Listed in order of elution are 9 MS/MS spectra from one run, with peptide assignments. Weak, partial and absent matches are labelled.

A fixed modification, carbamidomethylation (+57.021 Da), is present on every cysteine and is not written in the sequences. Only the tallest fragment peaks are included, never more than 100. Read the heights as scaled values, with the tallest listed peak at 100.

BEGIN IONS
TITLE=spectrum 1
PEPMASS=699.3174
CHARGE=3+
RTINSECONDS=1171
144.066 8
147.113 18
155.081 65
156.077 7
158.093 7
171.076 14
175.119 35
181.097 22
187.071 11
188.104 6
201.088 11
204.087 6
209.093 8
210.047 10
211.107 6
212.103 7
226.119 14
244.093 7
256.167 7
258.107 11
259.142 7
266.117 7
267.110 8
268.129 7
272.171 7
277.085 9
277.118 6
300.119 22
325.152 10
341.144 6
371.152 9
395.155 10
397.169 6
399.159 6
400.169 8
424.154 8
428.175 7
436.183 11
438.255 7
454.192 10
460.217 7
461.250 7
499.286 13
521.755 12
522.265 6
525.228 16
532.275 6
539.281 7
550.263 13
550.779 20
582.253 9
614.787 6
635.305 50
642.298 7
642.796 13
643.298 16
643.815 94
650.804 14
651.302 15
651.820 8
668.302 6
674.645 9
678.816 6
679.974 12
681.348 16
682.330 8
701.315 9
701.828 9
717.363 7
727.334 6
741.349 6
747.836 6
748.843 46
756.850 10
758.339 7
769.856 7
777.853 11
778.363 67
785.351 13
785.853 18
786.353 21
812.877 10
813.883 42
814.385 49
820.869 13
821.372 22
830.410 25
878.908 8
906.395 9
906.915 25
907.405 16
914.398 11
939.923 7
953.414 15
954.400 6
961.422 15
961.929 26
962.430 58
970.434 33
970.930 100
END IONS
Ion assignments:
175.12	y_1+
461.25	y_4+
532.28	y_5+
717.36	y_7+
830.41	y_8+
522.27	y_10++
550.78	y_11++
643.82	y_13++
701.32	y_14++
778.36	y_16++
813.88	y_17++
906.92	y_19++
171.08	b_2+
341.14	b_4+
961.42	b_21++
158.09	y_1-NH3+
259.14	y_2-NH3+
635.31	y_13-NH3++
741.35	y_15-NH3++
769.86	y_16-NH3++
266.12	b_3-H2O+
226.12	int(AGP)
244.09	int(GEG)
258.11	int(GEA)
300.12	int(P[Oxidation]GE)
428.18	int(P[Oxidation]GEAG)
525.23	int(P[Oxidation]GEAGP)
814.39	y_17++ 13C
961.93	b_21++ 13C
962.43	b_21++ 13C2
ID: GP[Oxidation]P[Oxidation]GEAGPDGEGGRP[Oxidation]GQAGQTR
Estimated probability: 70%
Other possibilities: GPP[Oxidation]GEAGP[Oxidation]DGEGGRP[Oxidation]GQAGQTR (prob. 5%); another sequence or form (prob. 25%)
Too few site-determining ions to place the modification firmly.
Measured neutral mass: 2094.930 Da

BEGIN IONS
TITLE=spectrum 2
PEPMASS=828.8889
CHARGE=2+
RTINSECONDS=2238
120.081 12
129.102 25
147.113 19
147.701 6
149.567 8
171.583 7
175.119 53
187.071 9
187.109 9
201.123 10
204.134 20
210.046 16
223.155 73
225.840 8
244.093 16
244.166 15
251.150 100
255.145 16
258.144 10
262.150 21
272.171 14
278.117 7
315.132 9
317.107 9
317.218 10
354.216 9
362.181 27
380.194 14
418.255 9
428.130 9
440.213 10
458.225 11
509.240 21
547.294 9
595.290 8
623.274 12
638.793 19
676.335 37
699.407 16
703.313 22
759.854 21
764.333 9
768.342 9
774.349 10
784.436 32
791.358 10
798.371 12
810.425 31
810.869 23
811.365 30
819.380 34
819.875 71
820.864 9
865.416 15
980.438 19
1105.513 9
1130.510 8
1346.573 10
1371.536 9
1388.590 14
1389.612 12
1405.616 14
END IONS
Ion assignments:
175.12	y_1+
262.15	y_2+
418.26	y_3+
547.29	y_4+
676.34	y_5+
791.36	y_6+
638.79	y_10++
1405.62	y_11+
703.31	y_11++
759.85	y_12++
251.15	b_2+
380.19	b_3+
509.24	b_4+
623.27	b_5+
865.42	b_7+
980.44	b_8+
774.35	y_6-NH3+
1130.51	y_9-NH3+
1388.59	y_11-NH3+
362.18	b_3-H2O+
223.16	a_2+
819.38	precursor-H2O++
819.88	precursor-NH3++
244.09	int(EN)
ID: HLEENLEDEERSR isolated at M+1
Estimated probability: 99%
Matched intensity: 57%; Cleavages seen: 11 of 12; Protein match: Non-muscle myosin heavy chain II (nmy-2, Q22869); Location: 964-976; Measured neutral mass: 1655.763 Da (M+1 peak); Order taken from the database: L6-E7

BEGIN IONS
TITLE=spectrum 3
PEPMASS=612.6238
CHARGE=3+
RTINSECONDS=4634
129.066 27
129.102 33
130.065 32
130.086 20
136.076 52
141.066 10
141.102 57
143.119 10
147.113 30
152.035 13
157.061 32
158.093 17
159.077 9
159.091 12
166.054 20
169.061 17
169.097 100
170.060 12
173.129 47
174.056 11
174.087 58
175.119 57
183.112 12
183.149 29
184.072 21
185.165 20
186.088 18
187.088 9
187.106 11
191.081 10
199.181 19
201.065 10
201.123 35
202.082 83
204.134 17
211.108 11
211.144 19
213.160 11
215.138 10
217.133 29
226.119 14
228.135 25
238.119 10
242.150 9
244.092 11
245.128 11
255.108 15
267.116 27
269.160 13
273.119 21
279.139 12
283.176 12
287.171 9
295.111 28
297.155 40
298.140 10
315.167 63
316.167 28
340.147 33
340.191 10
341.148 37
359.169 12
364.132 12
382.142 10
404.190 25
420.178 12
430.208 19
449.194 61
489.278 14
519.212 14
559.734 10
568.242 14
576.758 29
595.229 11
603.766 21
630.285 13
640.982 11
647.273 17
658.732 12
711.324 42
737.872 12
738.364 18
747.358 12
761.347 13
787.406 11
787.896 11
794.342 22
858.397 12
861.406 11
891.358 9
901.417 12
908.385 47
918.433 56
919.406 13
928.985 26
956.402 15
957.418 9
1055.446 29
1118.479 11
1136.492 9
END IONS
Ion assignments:
147.11	y_1+
204.13	y_2+
489.28	y_4+
747.36	y_6+
861.41	y_7+
1136.49	y_9+
761.35	y_13++
202.08	b_2+
315.17	b_3+
918.43	b_8+
129.10	y_1-H2O+
130.09	y_1-NH3+
187.11	y_2-NH3+
1118.48	y_9-H2O+
184.07	b_2-H2O+
297.16	b_3-H2O+
298.14	b_3-NH3+
174.09	a_2+
287.17	a_3+
255.11	int(NSA-H2O)
273.12	int(NSA)
159.09	Imm-W
ID: NSLINSAW[Dioxidation]GNEEREGK
Estimated probability: 90%
Matched intensity: 26%; Cleavages seen: 9 of 15; Protein match: 32 kDa GBP (lec-2, Q20684); Location: 1172-1187; Measured neutral mass: 1834.850 Da; Order taken from the database: N1-S2, I4-A7, R13-E14

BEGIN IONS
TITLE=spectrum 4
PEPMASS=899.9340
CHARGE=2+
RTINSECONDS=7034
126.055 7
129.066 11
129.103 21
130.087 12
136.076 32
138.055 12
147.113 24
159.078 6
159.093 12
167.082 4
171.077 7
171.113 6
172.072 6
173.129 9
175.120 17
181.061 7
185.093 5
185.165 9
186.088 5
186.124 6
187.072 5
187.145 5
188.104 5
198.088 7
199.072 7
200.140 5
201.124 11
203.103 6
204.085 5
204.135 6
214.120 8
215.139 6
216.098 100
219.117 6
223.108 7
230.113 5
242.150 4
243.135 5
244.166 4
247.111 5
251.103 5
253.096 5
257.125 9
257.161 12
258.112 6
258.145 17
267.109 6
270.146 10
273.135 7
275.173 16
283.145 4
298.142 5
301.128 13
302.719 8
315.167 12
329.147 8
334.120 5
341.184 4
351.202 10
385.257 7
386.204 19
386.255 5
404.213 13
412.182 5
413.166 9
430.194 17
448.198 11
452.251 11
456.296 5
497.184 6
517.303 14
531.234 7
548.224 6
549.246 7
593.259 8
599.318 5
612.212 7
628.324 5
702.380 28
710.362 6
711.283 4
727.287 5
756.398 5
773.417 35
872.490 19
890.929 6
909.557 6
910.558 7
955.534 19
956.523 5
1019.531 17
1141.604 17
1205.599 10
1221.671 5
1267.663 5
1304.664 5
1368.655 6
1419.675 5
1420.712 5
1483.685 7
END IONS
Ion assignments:
147.11	y_1+
275.17	y_2+
404.21	y_3+
517.30	y_4+
702.38	y_6+
773.42	y_7+
872.49	y_8+
1019.53	y_9+
1205.60	y_10+
1368.66	y_11+
1483.69	y_12+
216.10	b_2+
315.17	b_3+
430.19	b_4+
593.26	b_5+
129.10	y_1-H2O+
130.09	y_1-NH3+
257.16	y_2-H2O+
258.15	y_2-NH3+
386.20	y_3-H2O+
628.32	y_5-NH3+
756.40	y_7-NH3+
1141.60	y_10-CH4SO+
1304.66	y_11-CH4SO+
198.09	b_2-H2O+
199.07	b_2-NH3+
298.14	b_3-NH3+
412.18	b_4-H2O+
413.17	b_4-NH3+
188.10	a_2+
129.07	int(AG)
171.11	int(VA)
186.09	int(GQ)
186.12	int(NV-CO)
214.12	int(NV)
215.14	int(IE-CO)
219.12	int(M[Oxidation]V-CO)
242.15	int(QI)
243.14	int(IE)
247.11	int(M[Oxidation]V)
257.13	int(AGQ)
329.15	int(NVD)
334.12	int(WM[Oxidation])
497.18	int(YWM[Oxidation])
612.21	int(DYWM[Oxidation])
136.08	Imm-Y
159.09	Imm-W
ID: TNVDYWM[Oxidation]VAGQIEQK isolated at M+1
Estimated probability: 98%
Matched intensity: 63%; Cleavages seen: 12 of 14; Protein match: Neprilysin (nep-22, Q22763); Location: 187-201; Measured neutral mass: 1797.853 Da (M+1 peak); Order taken from the database: T1-N2, G10-Q11

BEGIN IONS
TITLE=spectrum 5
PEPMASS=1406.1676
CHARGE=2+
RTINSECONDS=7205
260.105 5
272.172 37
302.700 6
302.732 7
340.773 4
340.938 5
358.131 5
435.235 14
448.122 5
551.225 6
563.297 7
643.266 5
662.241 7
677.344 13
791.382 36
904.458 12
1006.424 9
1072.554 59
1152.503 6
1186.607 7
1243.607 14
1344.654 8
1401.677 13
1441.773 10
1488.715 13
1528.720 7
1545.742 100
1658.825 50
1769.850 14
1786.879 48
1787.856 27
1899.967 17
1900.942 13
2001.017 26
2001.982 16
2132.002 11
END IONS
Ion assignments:
272.17	y_2+
435.24	y_3+
563.30	y_4+
677.34	y_5+
791.38	y_6+
904.46	y_7+
1072.55	y_9+
1186.61	y_10+
1243.61	y_11+
1344.65	y_12+
1401.68	y_13+
1488.72	y_14+
1545.74	y_15+
1658.83	y_16+
1786.88	y_17+
1899.97	y_18+
2001.02	y_19+
1152.50	b_10+
1528.72	y_15-NH3+
1769.85	y_17-NH3+
662.24	b_6-NH3+
1006.42	b_9-H2O+
260.11	int(QM)
ID: FSSNDQMTLQIGSGTGNPAINNQYPR isolated at M+1
Estimated probability: 99%
Matched intensity: 81%; Cleavages seen: 17 of 25; Protein match: CUB-like domain-containing protein (CELE_F35E12.10, O02362); Location: 406-431; Measured neutral mass: 2810.321 Da (M+1 peak); Order taken from the database: F1-M7, P18-A19, P25-R26

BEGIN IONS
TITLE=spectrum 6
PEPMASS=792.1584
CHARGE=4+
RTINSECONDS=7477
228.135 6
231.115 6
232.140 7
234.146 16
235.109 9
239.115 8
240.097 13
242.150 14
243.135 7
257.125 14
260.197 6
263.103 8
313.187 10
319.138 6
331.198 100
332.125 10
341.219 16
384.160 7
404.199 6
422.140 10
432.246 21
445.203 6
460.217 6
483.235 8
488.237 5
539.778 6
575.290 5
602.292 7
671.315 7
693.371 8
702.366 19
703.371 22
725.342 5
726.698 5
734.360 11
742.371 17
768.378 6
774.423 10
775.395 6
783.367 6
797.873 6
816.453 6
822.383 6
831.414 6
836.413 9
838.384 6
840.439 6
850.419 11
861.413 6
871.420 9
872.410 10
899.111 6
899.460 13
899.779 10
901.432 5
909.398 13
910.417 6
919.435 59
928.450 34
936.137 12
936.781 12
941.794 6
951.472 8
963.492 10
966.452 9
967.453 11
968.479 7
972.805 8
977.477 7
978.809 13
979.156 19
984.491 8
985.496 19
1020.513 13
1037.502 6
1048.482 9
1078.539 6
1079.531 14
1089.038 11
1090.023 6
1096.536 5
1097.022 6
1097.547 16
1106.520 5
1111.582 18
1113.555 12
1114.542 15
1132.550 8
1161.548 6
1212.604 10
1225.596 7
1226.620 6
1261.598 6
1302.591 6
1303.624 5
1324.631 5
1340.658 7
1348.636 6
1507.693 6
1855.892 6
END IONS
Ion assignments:
234.15	y_2+
331.20	y_3+
432.25	y_4+
742.37	y_6+
871.42	y_7+
984.49	y_8+
1113.56	y_9+
1212.60	y_10+
1340.66	y_11+
836.41	y_14++
1855.89	y_16+
928.45	y_16++
1020.51	y_18++
1089.04	y_19++
1132.55	y_20++
899.11	y_24+++
941.79	y_25+++
341.22	b_3+
703.37	b_13++
977.48	b_26+++
313.19	y_3-H2O+
725.34	y_6-NH3+
1096.54	y_9-NH3+
919.44	y_16-H2O++
319.14	int(FGN)
985.50	y_8+ 13C
1097.55	y_9-NH3+ 13C
ID: VIQQFGNLSHAIPSHGHQVELEFYTPSK isolated at M+2
Estimated probability: 98%
Matched intensity: 43%; Cleavages seen: 17 of 27; Protein match: B box-type domain-containing protein (nhl-2, Q19818); Location: 396-423; Measured neutral mass: 3164.604 Da (M+2 peak); Order taken from the database: V1-Q3, F5-L8, A11-I12, H15-H17, F23-Y24, S27-K28

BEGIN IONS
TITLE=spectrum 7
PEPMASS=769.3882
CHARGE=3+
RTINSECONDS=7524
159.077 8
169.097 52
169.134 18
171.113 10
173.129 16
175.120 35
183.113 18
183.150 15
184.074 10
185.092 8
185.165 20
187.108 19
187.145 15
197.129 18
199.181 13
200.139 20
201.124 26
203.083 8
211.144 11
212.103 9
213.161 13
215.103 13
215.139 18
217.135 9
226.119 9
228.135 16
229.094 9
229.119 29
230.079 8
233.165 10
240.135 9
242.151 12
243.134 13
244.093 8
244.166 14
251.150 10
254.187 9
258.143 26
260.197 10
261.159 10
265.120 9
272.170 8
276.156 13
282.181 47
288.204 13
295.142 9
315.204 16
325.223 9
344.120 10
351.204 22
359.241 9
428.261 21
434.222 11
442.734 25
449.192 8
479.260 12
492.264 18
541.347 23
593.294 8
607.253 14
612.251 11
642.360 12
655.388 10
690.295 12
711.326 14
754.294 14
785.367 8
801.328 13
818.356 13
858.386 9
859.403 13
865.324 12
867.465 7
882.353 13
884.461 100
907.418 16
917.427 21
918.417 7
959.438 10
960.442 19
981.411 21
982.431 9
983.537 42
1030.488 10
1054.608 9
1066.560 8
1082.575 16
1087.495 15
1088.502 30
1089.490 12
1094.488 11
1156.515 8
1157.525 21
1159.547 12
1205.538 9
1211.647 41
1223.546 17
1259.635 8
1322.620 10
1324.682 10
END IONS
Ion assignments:
276.16	y_2+
607.25	y_5+
754.29	y_6+
882.35	y_7+
981.41	y_8+
1094.49	y_9+
1223.55	y_10+
1322.62	y_11+
428.26	b_4+
541.35	b_5+
655.39	b_6+
884.46	b_8+
442.73	b_8++
983.54	b_9+
492.26	b_9++
1211.65	b_11+
258.14	y_2-H2O+
690.30	y_6-CH4SO+
818.36	y_7-CH4SO+
865.32	y_7-NH3+
917.43	y_8-CH4SO+
1159.55	y_10-CH4SO+
1205.54	y_10-H2O+
434.22	b_8-NH3++
344.12	int(NND)
ID: RTGLINNDVVEIVQM[Oxidation]TDDEK isolated at M+1
Estimated probability: 99%
Matched intensity: 33%; Cleavages seen: 12 of 19; Measured neutral mass: 2305.143 Da (M+1 peak); Order taken from the database: R1-L4, N7-D8, T16-D18, E19-K20

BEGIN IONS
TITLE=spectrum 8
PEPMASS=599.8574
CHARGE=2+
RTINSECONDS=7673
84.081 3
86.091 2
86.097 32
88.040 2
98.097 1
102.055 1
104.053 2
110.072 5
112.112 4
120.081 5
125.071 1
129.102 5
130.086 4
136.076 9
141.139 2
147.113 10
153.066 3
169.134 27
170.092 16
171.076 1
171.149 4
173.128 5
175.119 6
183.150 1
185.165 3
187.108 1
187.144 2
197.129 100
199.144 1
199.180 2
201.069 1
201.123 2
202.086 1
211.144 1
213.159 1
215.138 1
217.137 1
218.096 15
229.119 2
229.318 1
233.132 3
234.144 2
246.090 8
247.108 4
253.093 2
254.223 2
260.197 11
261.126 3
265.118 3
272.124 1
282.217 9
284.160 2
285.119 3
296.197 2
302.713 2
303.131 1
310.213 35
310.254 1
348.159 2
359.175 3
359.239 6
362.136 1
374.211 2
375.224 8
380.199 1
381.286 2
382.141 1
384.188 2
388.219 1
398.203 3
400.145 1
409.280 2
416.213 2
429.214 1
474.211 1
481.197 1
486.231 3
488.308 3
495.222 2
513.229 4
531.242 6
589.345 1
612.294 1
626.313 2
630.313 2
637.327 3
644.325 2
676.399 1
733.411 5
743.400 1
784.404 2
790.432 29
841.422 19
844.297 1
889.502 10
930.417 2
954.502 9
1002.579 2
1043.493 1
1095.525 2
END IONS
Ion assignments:
147.11	y_1+
260.20	y_2+
375.22	y_3+
488.31	y_4+
733.41	y_7+
790.43	y_8+
889.50	y_9+
1002.58	y_10+
197.13	b_2+
310.21	b_3+
409.28	b_4+
129.10	y_1-H2O+
130.09	y_1-NH3+
112.11	a_1+
169.13	a_2+
282.22	a_3+
381.29	a_4+
185.17	int(LV-CO)
187.14	int(TI-CO)
201.12	int(ID-CO)
213.16	int(LV)
215.14	int(TI)
229.12	int(ID)
303.13	int(GGST)
84.08	Imm-K-NH3
86.10	Imm-L/I
88.04	Imm-D
ID: [Delta:H(2)C(2)]-LGLVGGSTIDIK
Estimated probability: 90%
Matched intensity: 59%; Cleavages seen: 8 of 11; Protein match: LAMP family protein lmp-1 (lmp-1, Q11117); Location: 158-169; Measured neutral mass: 1197.700 Da; Order taken from the database: L1-G2, G6-T8

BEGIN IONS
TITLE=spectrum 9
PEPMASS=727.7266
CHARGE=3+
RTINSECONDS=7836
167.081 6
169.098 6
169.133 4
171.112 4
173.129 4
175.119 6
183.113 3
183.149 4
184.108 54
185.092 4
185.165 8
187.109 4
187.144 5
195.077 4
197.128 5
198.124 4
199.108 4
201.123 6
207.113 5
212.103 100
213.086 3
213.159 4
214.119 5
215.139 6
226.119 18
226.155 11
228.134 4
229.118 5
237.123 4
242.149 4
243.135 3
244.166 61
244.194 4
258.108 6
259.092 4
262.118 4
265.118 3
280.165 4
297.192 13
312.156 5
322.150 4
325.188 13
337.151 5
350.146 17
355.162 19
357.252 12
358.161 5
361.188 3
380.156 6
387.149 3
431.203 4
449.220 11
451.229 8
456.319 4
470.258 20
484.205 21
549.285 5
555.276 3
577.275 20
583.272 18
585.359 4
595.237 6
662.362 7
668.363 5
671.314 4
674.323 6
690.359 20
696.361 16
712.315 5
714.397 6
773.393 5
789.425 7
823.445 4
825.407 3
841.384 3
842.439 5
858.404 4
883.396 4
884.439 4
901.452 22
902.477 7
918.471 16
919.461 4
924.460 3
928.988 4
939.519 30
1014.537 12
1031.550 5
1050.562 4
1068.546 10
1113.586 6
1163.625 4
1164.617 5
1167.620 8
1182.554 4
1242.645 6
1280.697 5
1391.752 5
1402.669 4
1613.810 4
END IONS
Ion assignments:
244.17	y_2+
357.25	y_3+
456.32	y_4+
585.36	y_5+
714.40	y_6+
939.52	y_8+
470.26	y_8++
1068.55	y_9+
1167.62	y_10+
1280.70	y_11+
928.99	y_16++
212.10	b_2+
325.19	b_3+
674.32	b_6+
773.39	b_7+
901.45	b_8+
451.23	b_8++
1014.54	b_9+
1113.59	b_10+
1242.65	b_11+
226.16	y_2-H2O+
1050.56	y_9-H2O+
1391.75	y_12-NH3+
696.36	y_12-NH3++
195.08	b_2-NH3+
884.44	b_8-NH3+
184.11	a_2+
297.19	a_3+
185.09	int(PD-CO)
185.17	int(IV-CO)
198.12	int(PQ-CO)
201.12	int(VE-CO)
213.09	int(PD)
213.16	int(IV)
226.12	int(PQ)
228.13	int(VQ)
229.12	int(VE)
242.15	int(QI)
258.11	int(QE)
259.09	int(EE)
337.15	int(EPQ-H2O)
350.15	int(PDH)
355.16	int(EPQ)
358.16	int(EEV)
387.15	int(QEE)
484.21	int(EPQE)
577.28	int(PDHVQ)
583.27	int(PQEEV)
690.36	int(PDHVQI)
ID: [Delta:H(2)C(2)]-NALPDHVQIVEPQEEVLPK
Estimated probability: 85%
Other possibilities: another sequence or form (prob. 15%)
Matched intensity: 72%; Cleavages seen: 13 of 18; Protein match: Small ribosomal subunit protein uS3 (rps-3, P48152); Location: 204-222; Measured neutral mass: 2180.158 Da; Order taken from the database: N1-A2, P4-H6, P12-Q13, P18-K19

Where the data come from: The study's record names Caenorhabditis elegans and Homo sapiens. Cleavage enzyme: trypsin. These are HCD spectra acquired on Q Exactive HF.